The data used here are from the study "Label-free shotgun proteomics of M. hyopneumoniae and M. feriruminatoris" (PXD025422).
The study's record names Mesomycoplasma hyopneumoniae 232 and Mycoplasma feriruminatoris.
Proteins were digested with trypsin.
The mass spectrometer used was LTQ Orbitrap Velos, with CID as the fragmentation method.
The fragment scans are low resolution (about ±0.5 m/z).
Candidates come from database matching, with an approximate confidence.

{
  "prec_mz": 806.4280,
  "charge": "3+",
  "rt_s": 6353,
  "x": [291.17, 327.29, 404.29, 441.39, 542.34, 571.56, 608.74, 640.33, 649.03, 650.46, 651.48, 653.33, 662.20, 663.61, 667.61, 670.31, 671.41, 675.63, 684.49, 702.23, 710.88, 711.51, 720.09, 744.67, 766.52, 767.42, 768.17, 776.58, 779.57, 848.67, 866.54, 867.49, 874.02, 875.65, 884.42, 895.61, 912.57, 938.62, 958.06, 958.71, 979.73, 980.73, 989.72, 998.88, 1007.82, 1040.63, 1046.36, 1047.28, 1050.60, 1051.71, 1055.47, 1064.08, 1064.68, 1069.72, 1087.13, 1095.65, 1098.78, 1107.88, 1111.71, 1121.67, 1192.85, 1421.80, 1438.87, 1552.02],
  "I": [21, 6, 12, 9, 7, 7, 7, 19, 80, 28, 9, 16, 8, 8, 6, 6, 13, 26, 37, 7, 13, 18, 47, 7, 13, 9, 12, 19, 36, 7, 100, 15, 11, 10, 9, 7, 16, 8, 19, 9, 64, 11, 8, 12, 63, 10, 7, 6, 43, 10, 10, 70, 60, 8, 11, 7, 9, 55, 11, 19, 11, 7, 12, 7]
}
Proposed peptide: INVNTELQQANAAAISEFVLSGK 0.99
Elemental formula: C105H173N29O36 | Theoretical neutral mass: 2416.2598 Da | Mass error: +1.0 ppm | Bonds covered: 19 of 22 | Protein: Fructose-bisphosphate aldolase (fba, Q602D6) | Taxon: Mesomycoplasma hyopneumoniae
What each peak is: [(291.17, "y3"), (404.29, "y4"), (650.46, "y6"), (779.57, "y7"), (866.54, "y8"), (979.73, "y9"), (1050.60, "y10"), (1121.67, "y11"), (1192.85, "y12"), (874.02, "y17++"), (938.62, "y18++"), (1046.36, "y20++"), (1095.65, "y21++"), (327.29, "b3"), (441.39, "b4"), (542.34, "b5"), (671.41, "b6"), (912.57, "b8"), (1040.63, "b9"), (1111.71, "b10"), (649.03, "b12++"), (684.49, "b13++"), (1438.87, "b14"), (720.09, "b14++"), (1552.02, "b15"), (776.58, "b15++"), (884.42, "b17++"), (958.06, "b18++"), (1007.82, "b19++"), (1064.08, "b20++"), (1107.88, "b21++"), (848.67, "y8-H2O"), (744.67, "y15-H2O++"), (653.33, "b6-H2O"), (766.52, "b7-H2O"), (895.61, "b8-NH3"), (675.63, "b13-H2O++"), (1421.80, "b14-NH3"), (710.88, "b14-H2O++"), (875.65, "b17-H2O++"), (998.88, "b19-H2O++"), (1098.78, "b21-H2O++"), (651.48, "y6 isotope"), (867.49, "y8 isotope"), (980.73, "y9 isotope"), (1051.71, "y10 isotope")]